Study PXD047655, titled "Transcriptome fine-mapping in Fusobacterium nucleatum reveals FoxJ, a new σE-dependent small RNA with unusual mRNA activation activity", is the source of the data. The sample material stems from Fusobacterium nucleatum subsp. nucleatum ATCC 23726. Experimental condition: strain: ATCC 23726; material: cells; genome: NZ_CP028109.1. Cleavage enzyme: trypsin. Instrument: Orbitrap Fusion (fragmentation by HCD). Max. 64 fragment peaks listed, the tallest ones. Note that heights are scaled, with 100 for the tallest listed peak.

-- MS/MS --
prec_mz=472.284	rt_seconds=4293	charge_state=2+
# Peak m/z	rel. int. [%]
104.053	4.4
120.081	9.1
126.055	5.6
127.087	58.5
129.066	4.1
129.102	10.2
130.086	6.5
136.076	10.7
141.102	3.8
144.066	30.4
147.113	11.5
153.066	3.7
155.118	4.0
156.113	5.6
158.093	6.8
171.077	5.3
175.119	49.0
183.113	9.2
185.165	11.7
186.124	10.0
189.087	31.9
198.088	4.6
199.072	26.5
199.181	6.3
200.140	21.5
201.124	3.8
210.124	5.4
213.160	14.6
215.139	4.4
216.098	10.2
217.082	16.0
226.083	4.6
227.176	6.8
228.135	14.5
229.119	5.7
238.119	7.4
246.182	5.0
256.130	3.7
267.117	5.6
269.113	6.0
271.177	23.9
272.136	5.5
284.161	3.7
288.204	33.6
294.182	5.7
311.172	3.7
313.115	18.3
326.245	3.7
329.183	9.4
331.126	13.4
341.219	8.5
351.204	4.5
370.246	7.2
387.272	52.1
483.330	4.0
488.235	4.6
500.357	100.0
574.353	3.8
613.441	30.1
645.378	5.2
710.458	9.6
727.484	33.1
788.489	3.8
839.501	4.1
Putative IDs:
* DTNIIVIR - low
* DTNLIVIR - low
Observed mass: 942.553 Da
Peak assignments (top candidate):
500.357 y4
387.272 y3
175.119 y1
288.204 y2
727.484 y6
189.087 a2
613.441 y5
199.072 b2-H2O
271.177 y2-NH3
200.140 NI-CO internal
313.115 b3-H2O
217.082 b2
213.160 IV internal
228.135 NI internal
331.126 b3
185.165 IV-CO internal
216.098 TN internal
710.458 y6-NH3
329.183 TNI internal
341.219 NII internal
370.246 y3-NH3
158.093 y1-NH3
227.176 II internal
199.181 II-CO internal
198.088 TN-H2O internal
483.330 y4-NH3
311.172 TNI-H2O internal
326.245 IIV internal